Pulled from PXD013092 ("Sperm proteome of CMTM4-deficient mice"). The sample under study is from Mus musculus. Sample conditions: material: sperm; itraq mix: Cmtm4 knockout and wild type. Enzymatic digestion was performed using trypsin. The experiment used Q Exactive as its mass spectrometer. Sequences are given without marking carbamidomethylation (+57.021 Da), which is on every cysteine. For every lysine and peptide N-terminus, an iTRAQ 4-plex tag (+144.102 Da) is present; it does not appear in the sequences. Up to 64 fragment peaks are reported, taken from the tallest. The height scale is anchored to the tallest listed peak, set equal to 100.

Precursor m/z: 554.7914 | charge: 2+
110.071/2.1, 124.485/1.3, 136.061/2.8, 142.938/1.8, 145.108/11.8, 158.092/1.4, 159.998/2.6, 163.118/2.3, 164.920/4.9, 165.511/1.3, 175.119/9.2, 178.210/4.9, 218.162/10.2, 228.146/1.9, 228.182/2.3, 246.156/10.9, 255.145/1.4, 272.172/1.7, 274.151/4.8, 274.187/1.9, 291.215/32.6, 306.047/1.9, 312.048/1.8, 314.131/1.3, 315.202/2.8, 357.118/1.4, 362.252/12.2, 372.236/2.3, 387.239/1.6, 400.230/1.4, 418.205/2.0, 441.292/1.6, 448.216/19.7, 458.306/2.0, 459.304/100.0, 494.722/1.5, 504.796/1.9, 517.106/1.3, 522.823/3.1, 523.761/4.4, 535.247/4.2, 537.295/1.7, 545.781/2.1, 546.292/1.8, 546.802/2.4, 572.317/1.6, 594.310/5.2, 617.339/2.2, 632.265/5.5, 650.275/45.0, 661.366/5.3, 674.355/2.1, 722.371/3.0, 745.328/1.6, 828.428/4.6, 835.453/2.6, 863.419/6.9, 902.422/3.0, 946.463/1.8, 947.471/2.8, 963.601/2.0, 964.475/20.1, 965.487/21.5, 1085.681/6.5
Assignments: 145.108 = whole tag; 218.162 = a1; 246.156 = b1; 274.187 = y1-NH3; 291.215 = y1; 362.252 = y2; 441.292 = y3-H2O; 448.216 = b3; 459.304 = y3; 535.247 = b4; 545.781 = p-H2O^2; 632.265 = b5-H2O; 650.275 = b5; 661.366 = y5; 863.419 = y7
Proposed peptide: TSDSDPAK - 0.99
Modified residues: only the fixed ones; Molecular formula: C40[13C]6H77N11[15N]2O18; Calculated monoisotopic mass: 1107.5652 Da; Explained intensity: 62%; Bond coverage: 6 of 7; Protein: Small ribosomal subunit protein mS29 (Dap3, Q9ER88); Order not fixed by the main ion series: S2-D3